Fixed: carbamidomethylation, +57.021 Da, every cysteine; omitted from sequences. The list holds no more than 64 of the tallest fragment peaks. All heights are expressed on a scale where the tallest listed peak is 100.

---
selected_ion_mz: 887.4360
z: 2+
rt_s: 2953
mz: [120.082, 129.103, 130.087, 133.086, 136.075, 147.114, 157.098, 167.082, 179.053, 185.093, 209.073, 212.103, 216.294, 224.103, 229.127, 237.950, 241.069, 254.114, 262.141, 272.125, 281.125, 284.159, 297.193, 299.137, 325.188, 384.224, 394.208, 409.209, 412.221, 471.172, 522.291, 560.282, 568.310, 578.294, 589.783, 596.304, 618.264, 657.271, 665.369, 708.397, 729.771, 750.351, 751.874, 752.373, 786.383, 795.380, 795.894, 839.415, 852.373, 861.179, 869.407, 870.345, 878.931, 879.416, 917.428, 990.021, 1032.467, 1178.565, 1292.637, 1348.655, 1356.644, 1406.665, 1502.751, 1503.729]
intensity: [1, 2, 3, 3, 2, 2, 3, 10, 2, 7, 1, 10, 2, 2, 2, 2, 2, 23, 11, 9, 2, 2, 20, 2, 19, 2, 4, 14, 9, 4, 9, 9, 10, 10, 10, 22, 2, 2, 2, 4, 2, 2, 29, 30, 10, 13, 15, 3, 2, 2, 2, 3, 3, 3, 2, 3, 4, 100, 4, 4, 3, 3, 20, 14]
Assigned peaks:
120.082,imm(F)
129.103,y1-H2O
130.087,y1-NH3
147.114,y1
157.098,a2
167.082,b2-H2O
185.093,b2
212.103,internal PGG
254.114,b3-H2O
262.141,y2
272.125,b3
299.137,internal SPGG
325.188,internal PGGL
409.209,y3
471.172,internal PEED
522.291,y4
568.310,a7
578.294,b7-H2O
589.783,y10++
596.304,b7
657.271,internal PEEDSV
708.397,y6
751.874,y14++
752.373,y14++ isotope
786.383,y15-H2O++
795.380,y15++
878.931,prec-NH3++
1178.565,y10
1348.655,y12
1502.751,y14
ID: PSSPGGLPEEDSVLFN[+0.9840]K
Match confidence: 0.99
Calculated monoisotopic mass: 1772.8469 Da
Bond coverage: 9 of 16
Protein: Rab GTPase-activating protein 1-like (RABGAP1L, Q5R372)
Protein positions: 117-133
Taxon: Homo sapiens
Observed mass: 1772.857 Da
Order not shown by the fragments: P1-S2, P4-G5, G6-L7, P8-D11, S12-V13

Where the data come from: The sample derives from Homo sapiens. The proteins underwent trypsin digestion. MS/MS fragmentation: HCD.